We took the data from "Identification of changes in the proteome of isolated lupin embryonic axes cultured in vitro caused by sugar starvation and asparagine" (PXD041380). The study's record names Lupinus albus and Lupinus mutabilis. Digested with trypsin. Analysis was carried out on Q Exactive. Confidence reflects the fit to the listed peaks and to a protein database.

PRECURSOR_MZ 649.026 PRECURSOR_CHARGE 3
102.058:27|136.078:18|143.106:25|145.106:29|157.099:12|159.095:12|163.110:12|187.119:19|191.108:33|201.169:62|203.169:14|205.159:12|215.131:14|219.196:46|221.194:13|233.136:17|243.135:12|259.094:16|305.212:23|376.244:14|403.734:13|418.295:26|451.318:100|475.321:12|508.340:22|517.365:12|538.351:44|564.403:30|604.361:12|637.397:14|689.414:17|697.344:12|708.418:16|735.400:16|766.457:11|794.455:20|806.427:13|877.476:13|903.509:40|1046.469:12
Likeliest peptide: (itraq8)-LVGDVDFEEVSK(itraq8) [probable]
Monoisotopic mass: 1944.0665 Da
Cleavages seen: 7 of 11
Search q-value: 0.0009
Residues the ladder does not order: G3-D4, V5-D6, F7-E8, E9-V10
Peaks accounted for: 305.212 -> tag ion | 418.295 -> b1 | 451.318 -> y1 | 517.365 -> b2 | 538.351 -> y2 | 689.414 -> b4 | 766.457 -> y4 | 903.509 -> b6